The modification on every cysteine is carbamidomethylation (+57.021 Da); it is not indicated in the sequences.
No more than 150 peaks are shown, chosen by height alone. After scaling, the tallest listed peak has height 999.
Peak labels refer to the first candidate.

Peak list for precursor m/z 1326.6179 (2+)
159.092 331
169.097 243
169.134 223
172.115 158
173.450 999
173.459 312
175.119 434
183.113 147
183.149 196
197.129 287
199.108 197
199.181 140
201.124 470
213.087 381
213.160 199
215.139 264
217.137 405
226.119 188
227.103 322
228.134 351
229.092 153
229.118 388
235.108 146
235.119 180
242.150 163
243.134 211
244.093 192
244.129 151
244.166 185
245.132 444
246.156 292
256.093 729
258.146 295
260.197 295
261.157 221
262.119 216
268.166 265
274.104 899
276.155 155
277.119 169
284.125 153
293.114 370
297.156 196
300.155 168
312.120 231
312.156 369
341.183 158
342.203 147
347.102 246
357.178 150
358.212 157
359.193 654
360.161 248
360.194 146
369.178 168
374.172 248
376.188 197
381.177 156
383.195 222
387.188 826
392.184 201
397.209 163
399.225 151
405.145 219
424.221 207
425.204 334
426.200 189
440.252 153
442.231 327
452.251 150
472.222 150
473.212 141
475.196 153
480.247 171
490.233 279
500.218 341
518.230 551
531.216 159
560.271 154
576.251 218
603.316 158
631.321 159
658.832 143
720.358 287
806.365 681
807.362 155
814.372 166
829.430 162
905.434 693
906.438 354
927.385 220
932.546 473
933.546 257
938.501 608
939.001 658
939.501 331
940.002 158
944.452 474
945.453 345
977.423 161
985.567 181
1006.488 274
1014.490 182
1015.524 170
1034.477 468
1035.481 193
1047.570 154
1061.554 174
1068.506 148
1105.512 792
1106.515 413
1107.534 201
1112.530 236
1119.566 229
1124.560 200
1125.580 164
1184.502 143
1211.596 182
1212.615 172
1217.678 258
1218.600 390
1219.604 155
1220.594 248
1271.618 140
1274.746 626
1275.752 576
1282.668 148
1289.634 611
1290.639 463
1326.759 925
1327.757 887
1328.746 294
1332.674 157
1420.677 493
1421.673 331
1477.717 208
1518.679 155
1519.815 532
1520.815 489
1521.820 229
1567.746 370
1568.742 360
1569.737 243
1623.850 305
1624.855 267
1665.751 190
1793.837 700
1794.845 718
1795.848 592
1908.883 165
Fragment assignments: {"276.155": "y(2)", "806.365": "y(7)", "905.434": "y(8)", "1034.477": "y(9)", "1105.512": "y(10)", "1218.600": "y(11)", "1289.634": "y(12)", "1420.677": "y(13)", "1567.746": "y(14)", "1793.837": "y(16)", "274.104": "b(3)", "387.188": "b(4)", "518.230": "b(5)", "258.146": "y(2)-H2O", "1271.618": "y(12)-H2O", "256.093": "b(3)-H2O", "369.178": "b(4)-H2O", "500.218": "b(5)-H2O", "359.193": "a(4)", "490.233": "a(5)", "226.119": "internal-VGS-H2O", "228.134": "internal-LGG", "229.092": "internal-GGN", "244.129": "internal-VGS", "300.155": "internal-AEV", "357.178": "internal-AEVG", "360.161": "internal-DIM", "374.172": "internal-PEF", "576.251": "internal-PEFMA", "360.194": "a(4) iso1", "807.362": "y(7) iso1", "906.438": "y(8) iso1", "1035.481": "y(9) iso1", "1106.515": "y(10) iso1", "1219.604": "y(11) iso1", "1290.639": "y(12) iso1", "1421.673": "y(13) iso1", "1568.742": "y(14) iso1", "1569.737": "y(14) iso2", "1794.845": "y(16) iso1", "1795.848": "y(16) iso2"}
Peptide candidates:
1. GTDIMLGGNPEFMALAEVGSRDDEK | 99%
Calculated mass: 2651.2207 Da | Explained intensity: 36% | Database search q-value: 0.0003 | Precursor neutral mass: 2651.221 Da | Order not shown by the fragments: G1-D3, L6-N9, P10-E11, G19-D23, E24-K25

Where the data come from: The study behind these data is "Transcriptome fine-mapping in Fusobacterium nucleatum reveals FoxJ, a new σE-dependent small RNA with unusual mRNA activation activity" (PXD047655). Species sampled: Fusobacterium nucleatum subsp. nucleatum ATCC 23726. Experimental condition: strain: ATCC 23726; material: cells; genome: NZ_CP028109.1. The sample was digested using trypsin. Spectra were recorded on Orbitrap Fusion using HCD fragmentation.